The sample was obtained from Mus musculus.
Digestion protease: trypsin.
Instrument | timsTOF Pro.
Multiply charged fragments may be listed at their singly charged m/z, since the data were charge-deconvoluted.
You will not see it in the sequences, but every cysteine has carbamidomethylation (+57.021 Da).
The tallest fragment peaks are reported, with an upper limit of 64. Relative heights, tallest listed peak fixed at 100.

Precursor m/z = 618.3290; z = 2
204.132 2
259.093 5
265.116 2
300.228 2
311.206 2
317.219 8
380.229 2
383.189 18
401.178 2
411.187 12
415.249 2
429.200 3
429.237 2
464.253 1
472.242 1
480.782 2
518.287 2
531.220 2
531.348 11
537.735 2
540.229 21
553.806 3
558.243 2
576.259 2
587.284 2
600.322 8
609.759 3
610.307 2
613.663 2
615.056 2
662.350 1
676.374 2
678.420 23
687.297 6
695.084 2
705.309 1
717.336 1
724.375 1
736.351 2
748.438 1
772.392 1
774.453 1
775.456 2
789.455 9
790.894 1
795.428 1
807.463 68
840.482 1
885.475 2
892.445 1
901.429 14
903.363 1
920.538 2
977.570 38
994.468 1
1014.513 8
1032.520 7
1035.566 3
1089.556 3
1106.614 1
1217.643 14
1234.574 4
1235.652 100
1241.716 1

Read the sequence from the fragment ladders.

The precursor m/z of 618.3290 at charge 2+ translates to a neutral mass of 1234.643 Da.

The y series goes from the C-terminus, and its starting value is water plus a proton (19.018):
y2 204.132: +185.114 = possibly G + K (order not shown)
y3 317.219: +113.087 = L/I
y 531.348: +214.129 = possibly L/I + T (order not shown)
y 678.420: +147.072 = F
y 807.463: +129.043 = E
y 920.538: +113.075 = L/I
y 977.570: +57.032 = G
y 1106.614: +129.044 = E
From the last y ion to the whole peptide (MH+): 129.04 = E

b series, read from the N-terminus, beginning at a proton (1.007):
b2 259.093: +258.086 = possibly E + E
b4 429.200: +170.107 = possibly A + V, or G + L/I (order not shown)
b5 558.243: +129.043 = E
b6 705.309: +147.066 = F
b 1032.520: +327.211 = a gap of unknown composition
b 1089.556: +57.036 = G
What remains between the final b ion and the whole peptide (MH+, less water)? 128.08 = K

Reading, N- to C-terminus: EEGLEF<gap 214.129>LGK (unresolved stretches are given as masses). Read L as L or I.

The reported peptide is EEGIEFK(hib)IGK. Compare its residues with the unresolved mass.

The gap of 214.129 is K(hib), calculated 214.132.
The whole peptide comes to 1234.645 Da, against 1234.643 measured.

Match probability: 0.90
Assigned peaks: 204.13 [y2], 259.09 [b2], 317.22 [y3], 411.19 [b4-H2O], 429.20 [b4], 480.78 [y8-NH3 2+], 531.35 [y4], 540.23 [b5-H2O], 553.81 [y9 2+], 558.24 [b5], 678.42 [y5], 687.30 [b6-H2O], 705.31 [b6], 789.46 [y6-H2O], 807.46 [y6], 901.43 [b7-H2O], 920.54 [y7], 977.57 [y8], 1014.51 [b8-H2O], 1032.52 [b8], 1089.56 [b9], 1106.61 [y9], 1235.65 [precursor]